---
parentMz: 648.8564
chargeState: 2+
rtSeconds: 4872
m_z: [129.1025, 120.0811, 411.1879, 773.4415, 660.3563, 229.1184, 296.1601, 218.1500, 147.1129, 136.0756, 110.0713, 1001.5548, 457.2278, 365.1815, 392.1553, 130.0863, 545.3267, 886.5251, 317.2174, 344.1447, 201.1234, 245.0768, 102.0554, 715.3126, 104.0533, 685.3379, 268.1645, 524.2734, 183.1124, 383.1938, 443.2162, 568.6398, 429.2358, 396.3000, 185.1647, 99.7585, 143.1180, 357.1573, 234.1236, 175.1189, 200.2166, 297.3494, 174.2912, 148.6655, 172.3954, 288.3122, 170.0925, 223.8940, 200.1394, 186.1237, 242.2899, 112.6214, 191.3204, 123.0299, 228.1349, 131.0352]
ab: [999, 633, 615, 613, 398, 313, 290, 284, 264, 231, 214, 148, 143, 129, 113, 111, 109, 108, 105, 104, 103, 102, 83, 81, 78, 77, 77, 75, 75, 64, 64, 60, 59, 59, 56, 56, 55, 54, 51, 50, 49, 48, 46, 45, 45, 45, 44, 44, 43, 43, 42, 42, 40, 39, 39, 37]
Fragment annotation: 147.1129 y1 +K | 218.1500 y2 +A | 317.2174 y3 +V | 545.3267 y5 +EV | 660.3563 y6 +D | 773.4415 y7 +L | 886.5251 y8 +L | 1001.5548 y9 +D | 296.1601 b3 +[Gln->pyro-Glu]-QAI | 411.1879 b4 +D | 524.2734 b5 +L | 129.1025 y1-H2O | 130.0863 y1-NH3 | 200.1394 y2-H2O | 201.1234 y2-NH3 | 268.1645 a3 | 383.1938 a4 | 229.1184 internal-ID | 245.0768 internal-DE | 344.1447 internal-DEV | 443.2162 internal-DEVV | 457.2278 internal-DLLD | 102.0554 imm E
Best match: [Gln->pyro-Glu]-QAIDLLDEVVAK
ID confidence: 0.99
Monoisotopic mass: 1295.6973 Da
Error: +0.7 ppm
Bond coverage: 8 of 11
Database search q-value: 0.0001
Precursor neutral mass: 1295.698 Da
Stretches of unproven order: Q1-I3, E8-V9

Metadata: Sample: Schistosoma mansoni. Experimental condition: material: esophageal fragment; time: adult, 45 days after mouse infection. Protein cleavage by trypsin.